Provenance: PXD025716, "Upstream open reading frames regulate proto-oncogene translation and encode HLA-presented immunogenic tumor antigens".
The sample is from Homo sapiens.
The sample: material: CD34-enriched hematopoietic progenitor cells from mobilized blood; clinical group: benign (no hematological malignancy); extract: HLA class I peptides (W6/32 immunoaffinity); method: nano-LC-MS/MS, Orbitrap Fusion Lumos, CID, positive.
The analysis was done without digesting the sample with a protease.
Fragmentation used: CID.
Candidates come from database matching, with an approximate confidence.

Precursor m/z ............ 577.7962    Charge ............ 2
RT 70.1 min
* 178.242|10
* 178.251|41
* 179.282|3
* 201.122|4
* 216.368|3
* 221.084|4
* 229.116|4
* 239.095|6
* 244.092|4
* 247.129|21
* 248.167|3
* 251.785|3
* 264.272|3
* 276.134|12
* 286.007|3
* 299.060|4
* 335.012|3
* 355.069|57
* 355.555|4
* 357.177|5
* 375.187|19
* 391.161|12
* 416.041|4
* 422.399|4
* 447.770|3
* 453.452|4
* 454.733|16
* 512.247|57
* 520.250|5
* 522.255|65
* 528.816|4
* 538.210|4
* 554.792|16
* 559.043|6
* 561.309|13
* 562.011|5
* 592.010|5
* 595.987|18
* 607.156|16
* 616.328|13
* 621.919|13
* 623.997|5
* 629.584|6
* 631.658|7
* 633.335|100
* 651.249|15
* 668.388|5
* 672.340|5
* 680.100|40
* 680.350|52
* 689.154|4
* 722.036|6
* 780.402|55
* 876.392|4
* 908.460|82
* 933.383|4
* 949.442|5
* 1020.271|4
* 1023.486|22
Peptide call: RYAEIFQDL
How sure: almost certain, 99%
PTMs: none
Chemical formula: C53H79N13O16
Mass error: +0.9 ppm
Observed mass: 1153.578 Da
Residues whose order the peaks leave open: R1-E4
Annotation: y2 at 247.13, y3 at 375.19, y4 at 522.26, b4 at 520.25, b5 at 633.34, b6 at 780.40, b7 at 908.46, b7++ at 454.73, b8 at 1023.49, b8++ at 512.25, y2-H2O at 229.12, y3-H2O at 357.18, internal QD at 244.09, internal FQ at 276.13, internal FQD at 391.16